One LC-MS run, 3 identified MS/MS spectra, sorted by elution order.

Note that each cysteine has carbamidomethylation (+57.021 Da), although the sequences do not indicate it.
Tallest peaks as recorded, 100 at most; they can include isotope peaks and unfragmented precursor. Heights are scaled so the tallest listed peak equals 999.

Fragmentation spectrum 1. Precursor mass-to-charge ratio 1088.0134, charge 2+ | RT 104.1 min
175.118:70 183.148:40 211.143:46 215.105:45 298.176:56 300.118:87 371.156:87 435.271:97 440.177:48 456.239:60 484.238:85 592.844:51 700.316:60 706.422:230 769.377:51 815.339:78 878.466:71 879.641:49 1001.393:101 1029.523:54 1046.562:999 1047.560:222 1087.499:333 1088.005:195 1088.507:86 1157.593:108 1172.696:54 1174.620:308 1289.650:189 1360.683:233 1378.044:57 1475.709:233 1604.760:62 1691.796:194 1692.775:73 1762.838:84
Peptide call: LPSDASEDADQPAGDSAIFLR
Conf.: confident
Share of listed intensity explained: 83%; Order taken from the database: L1-P2, P12-A13, G14-D15, S16-I18, F19-L20
Ion assignments: 175.118 y1, 183.148 a2, 211.143 b2, 298.176 b3, 300.118 internal PSD, 371.156 internal PSDA, 435.271 y3, 484.238 b5, 700.316 b7, 706.422 y6, 815.339 b8, 878.466 y8, 1001.393 b10, 1029.523 y10-NH3, 1046.562 y10, 1047.560 y10 isotope, 1088.005 precursor^2+, 1088.507 precursor^2+ isotope, 1157.593 y11-NH3, 1174.620 y11, 1289.650 y12, 1360.683 y13, 1475.709 y14, 1604.760 y15, 1691.796 y16, 1762.838 y17

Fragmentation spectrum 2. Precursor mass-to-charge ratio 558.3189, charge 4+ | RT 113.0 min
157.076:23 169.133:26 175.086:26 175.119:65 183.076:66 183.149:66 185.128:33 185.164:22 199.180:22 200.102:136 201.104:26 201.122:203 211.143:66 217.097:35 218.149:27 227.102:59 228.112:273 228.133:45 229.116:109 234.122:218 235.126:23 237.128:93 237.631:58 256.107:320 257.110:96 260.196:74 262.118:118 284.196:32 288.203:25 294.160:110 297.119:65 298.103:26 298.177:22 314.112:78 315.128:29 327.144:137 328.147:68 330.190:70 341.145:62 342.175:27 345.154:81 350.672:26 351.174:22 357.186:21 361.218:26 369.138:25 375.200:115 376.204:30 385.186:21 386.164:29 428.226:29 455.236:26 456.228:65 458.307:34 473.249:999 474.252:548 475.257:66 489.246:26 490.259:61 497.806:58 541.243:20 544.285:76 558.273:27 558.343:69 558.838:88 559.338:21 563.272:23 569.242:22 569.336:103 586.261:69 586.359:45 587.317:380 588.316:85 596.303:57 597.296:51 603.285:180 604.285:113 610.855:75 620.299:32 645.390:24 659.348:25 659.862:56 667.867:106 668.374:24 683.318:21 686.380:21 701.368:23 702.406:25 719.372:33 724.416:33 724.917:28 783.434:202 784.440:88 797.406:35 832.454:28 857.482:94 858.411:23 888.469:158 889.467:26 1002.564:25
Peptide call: RLEGLKPLSPENLPVPEVSR
Conf.: confident
Share of listed intensity explained: 19%; Order taken from the database: R1-L5, K6-S9, P10-E11, V18-S19
Ion assignments: 175.119 y1, 294.160 y5^2+, 361.218 y3, 490.259 y4, 497.806 b9^2+, 569.336 b5, 587.317 y5, 588.316 y5 isotope, 610.855 b11^2+, 659.348 b12-NH3^2+, 667.867 b12^2+, 668.374 b12^2+ isotope, 686.380 y6, 724.416 b13^2+, 724.917 b13^2+ isotope, 783.434 y7, 784.440 y7 isotope

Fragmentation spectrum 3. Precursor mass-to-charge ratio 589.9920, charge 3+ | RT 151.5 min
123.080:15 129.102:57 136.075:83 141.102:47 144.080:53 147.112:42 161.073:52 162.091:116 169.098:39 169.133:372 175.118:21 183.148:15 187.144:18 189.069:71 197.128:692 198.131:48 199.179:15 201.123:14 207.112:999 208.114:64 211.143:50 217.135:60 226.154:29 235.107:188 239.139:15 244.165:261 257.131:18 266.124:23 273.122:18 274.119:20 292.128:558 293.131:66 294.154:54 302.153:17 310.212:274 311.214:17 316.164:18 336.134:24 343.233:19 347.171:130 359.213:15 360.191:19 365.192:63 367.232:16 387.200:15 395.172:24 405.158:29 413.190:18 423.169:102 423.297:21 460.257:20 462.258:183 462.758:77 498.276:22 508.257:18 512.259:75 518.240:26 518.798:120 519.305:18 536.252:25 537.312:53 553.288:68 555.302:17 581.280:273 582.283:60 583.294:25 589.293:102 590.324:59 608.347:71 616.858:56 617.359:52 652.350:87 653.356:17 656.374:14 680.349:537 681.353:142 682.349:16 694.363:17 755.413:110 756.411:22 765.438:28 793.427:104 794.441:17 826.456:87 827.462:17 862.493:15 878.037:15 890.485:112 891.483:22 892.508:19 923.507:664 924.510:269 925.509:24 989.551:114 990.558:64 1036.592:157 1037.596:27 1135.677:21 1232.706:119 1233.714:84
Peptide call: SFGMIPVLPAFAGHVPK
Conf.: confident
Share of listed intensity explained: 76%; Order taken from the database: S1-F2, P6-V7, G13-H14
Ion assignments: 129.102 y1-H2O, 141.102 internal PA-CO, 147.112 y1, 161.073 internal GM-CO, 169.098 internal PA, 169.133 internal PV-CO, 183.148 internal IP-CO, 189.069 internal GM, 197.128 internal PV, 198.131 internal PV isotope, 207.112 a2, 208.114 a2 isotope, 211.143 internal IP, 226.154 y2-H2O, 235.107 b2, 244.165 y2, 266.124 internal AGH, 274.119 b3-H2O, 292.128 b3, 293.131 b3 isotope, 294.154 internal GHV, 302.153 internal GMI, 310.212 internal IPV, 311.214 internal IPV isotope, 316.164 internal PAF, 343.233 y3, 347.171 internal AFAG, 365.192 internal AGHV, 387.200 internal PAFA, 395.172 a4, 405.158 b4-H2O, 413.190 internal FAGH, 423.169 b4, 423.297 internal IPVL, 462.258 y9^2+, 462.758 y9^2+ isotope, 508.257 a5, 518.240 b5-H2O, 518.798 y10^2+, 536.252 b5, 537.312 y5, 581.280 internal PAFAGH, 582.283 internal PAFAGH isotope, 608.347 y6, 616.858 y12^2+, 617.359 y12^2+ isotope, 755.413 y7, 756.411 y7 isotope, 826.456 y8, 827.462 y8 isotope, 923.507 y9, 924.510 y9 isotope, 925.509 y9 2nd isotope, 1036.592 y10, 1037.596 y10 isotope, 1232.706 y12, 1233.714 y12 isotope

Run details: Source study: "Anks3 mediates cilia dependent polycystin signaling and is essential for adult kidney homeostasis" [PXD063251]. The origin of the sample is Mus musculus. The study asks how Anks3 mediates cilia-dependent polycystin signaling in the kidney. Anks3 was immunoprecipitated from primary kidney cell cultures of an inducible Pkd1 conditional mouse line, with (Pkd1 knockout) or without (wild type) in vitro doxycycline induction, three mice each. The Anks3 interactors and phosphorylation changes were compared by label-free proteomics. Sample details: strain: Pkd1 flox/flox; Pax8rtTA; TetOCre; material: primary kidney cell culture; extract: anti-Anks3 immunoprecipitate, 75 kDa gel band. For digestion, trypsin was used. Instrument for these spectra: Q Exactive Plus.